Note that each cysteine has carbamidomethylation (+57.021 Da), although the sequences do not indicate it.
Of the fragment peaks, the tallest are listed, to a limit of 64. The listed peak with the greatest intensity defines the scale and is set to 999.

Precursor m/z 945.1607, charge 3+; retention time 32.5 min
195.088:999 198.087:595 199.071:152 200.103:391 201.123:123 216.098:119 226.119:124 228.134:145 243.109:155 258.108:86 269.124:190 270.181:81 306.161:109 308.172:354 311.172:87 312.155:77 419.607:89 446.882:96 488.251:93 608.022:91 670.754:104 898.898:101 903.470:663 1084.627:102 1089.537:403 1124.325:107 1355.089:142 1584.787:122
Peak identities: [(306.161, "y2 +MR"), (903.470, "y8"), (1089.537, "y10 +GE"), (195.088, "b2 +GH"), (308.172, "b3 +L"), (198.087, "int QS-H2O"), (200.103, "int AQ"), (201.123, "int SI"), (216.098, "int QS"), (228.134, "int AVG"), (243.109, "int NQ"), (258.108, "int GEA"), (270.181, "int GVI")]
Matches:
1) GHLVNQGEAVGVIAAQSIGEPGTQLTMR - 60%
Measured neutral mass: 2832.460 Da

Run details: The biological material was derived from Vibrio anguillarum. Cultures in LB with 2% salt (LBs20) at 25°C harvested at several OD600 values or grown in M9va with salmon serum; pellet and secretome separated, bead homogenization, TCA precipitation, trypsin digestion, nanoLC-MS/MS on Ultimate 3000 with Q Exactive. enzyme=trypsin. Instrument = Q Exactive; fragmentation = HCD.